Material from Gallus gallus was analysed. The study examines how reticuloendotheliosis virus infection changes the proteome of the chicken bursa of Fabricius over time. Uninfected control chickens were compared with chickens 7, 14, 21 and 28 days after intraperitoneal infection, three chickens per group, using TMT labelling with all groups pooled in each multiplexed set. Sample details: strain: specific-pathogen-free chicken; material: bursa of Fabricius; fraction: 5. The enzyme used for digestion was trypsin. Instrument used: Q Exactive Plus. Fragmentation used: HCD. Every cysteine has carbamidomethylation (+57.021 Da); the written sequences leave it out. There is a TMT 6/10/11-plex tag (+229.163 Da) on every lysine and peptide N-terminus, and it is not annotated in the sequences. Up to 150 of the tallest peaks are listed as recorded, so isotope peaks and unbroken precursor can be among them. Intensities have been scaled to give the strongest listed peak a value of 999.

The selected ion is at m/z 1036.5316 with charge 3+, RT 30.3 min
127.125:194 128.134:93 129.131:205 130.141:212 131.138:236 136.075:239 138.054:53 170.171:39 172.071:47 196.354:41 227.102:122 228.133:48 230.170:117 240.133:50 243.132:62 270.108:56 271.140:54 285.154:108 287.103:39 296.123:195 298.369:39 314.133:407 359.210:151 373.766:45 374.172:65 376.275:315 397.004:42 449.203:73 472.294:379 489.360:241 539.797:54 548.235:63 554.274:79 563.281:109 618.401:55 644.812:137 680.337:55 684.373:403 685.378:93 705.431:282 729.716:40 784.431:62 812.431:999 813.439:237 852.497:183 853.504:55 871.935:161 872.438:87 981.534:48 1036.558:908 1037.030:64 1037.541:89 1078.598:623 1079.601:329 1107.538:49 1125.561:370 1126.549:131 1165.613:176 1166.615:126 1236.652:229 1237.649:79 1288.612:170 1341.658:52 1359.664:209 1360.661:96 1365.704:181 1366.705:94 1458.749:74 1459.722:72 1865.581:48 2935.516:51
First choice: ELPDQPTDYAVGNLEASPEFSEIK
P(correct): 0.99
Also possible: -
Mods: only the fixed ones
Mass error: -0.7 ppm
Backbone bonds with an ion: 18 of 23
Source protein: Scaffold attachment factor B2 (SAFB2, A0A8V1AD39)
Assignments: reporter ion = 127.125, reporter ion = 128.134, reporter ion = 129.131, reporter ion = 130.141, reporter ion = 131.138, immonium Y = 136.075, int GN = 172.071, int PE = 227.102, int NL = 228.133, whole tag = 230.170, int LE = 243.132, int VGN = 271.140, int GNL = 285.154, int PTD-H2O = 296.123, int PTD = 314.133, b1 = 359.210, int PEF = 374.172, y1 = 376.275, int DYAV = 449.203, b2 = 472.294, y2 = 489.360, y7(2+) = 539.797, int PTDYA = 548.235, y3 = 618.401, b4 = 684.373, b4 iso1 = 685.378, y4 = 705.431, a5 = 784.431, b5 = 812.431, b5 iso1 = 813.439, y5 = 852.497, y5 iso1 = 853.504, y6 = 981.534, y7 = 1078.598, y7 iso1 = 1079.601, b8-H2O = 1107.538, b8 = 1125.561, y8 = 1165.613, y8 iso1 = 1166.615, y9 = 1236.652, y9 iso1 = 1237.649, b9 = 1288.612, b10-H2O = 1341.658, b10 = 1359.664, b10 iso1 = 1360.661, y10 = 1365.704, y10 iso1 = 1366.705, b11 = 1458.749